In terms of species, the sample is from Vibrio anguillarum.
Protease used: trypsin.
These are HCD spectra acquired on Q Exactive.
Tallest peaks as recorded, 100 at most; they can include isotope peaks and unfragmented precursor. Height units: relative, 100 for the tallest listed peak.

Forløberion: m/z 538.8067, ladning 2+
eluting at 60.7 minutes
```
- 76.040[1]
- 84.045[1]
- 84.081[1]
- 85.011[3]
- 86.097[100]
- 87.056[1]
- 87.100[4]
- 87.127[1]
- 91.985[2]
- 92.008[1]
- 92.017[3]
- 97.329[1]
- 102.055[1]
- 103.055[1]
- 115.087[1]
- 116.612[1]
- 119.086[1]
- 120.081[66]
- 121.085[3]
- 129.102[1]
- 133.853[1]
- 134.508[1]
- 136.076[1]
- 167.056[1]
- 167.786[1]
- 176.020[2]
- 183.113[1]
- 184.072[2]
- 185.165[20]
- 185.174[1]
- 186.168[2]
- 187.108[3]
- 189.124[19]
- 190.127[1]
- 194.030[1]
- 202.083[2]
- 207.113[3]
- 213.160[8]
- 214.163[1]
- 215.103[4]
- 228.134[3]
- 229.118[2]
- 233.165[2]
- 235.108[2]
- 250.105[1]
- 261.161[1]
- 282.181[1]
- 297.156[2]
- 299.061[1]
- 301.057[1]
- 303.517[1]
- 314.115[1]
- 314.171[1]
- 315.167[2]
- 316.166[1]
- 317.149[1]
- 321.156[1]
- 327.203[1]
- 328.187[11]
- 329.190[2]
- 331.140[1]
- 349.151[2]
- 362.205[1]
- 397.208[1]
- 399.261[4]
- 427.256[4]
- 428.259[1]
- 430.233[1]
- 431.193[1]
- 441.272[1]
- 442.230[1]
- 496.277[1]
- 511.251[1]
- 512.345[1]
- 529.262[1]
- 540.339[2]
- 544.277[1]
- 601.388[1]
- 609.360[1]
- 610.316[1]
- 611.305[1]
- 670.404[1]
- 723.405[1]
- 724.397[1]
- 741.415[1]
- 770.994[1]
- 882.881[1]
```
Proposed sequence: VIDVLNSFLG
Est. probability: 0.90
Modified residues: none
Calculated mass: 1075.5914 Da
Precursor mass error: +6.9 ppm
Bond coverage: 6 of 9
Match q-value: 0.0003
Order taken from the database: V1-I2, L5-S7
Peak annotations:
86.097  Imm-L/I
120.081  Imm-F
185.165  a2+
189.124  y2+
328.187  b3+
213.160  b2+
87.100  Imm-L/I 13C
215.103  int. DV
427.256  b4+
399.261  a4+
207.113  int. SF-CO
121.085  Imm-F 13C
228.134  int. LN
187.108  int. DV-CO
202.083  int. NS
235.108  int. SF
184.072  int. NS-H2O
349.151  int. NSF
233.165  int. FL-CO
297.156  int. LNS-H2O
315.167  int. LNS
186.168  a2+ 13C
229.118  int. ID
329.190  b3+ 13C
331.140  int. NSF-H2O
441.272  int. IDVL
87.056  Imm-N
261.161  int. FL
214.163  b2+ 13C
327.203  int. VLN
442.230  int. DVLN
723.405  b7-H2O+
190.127  y2+ 13C
741.415  b7+
428.259  b4+ 13C
724.397  b7-NH3+
76.040  y1+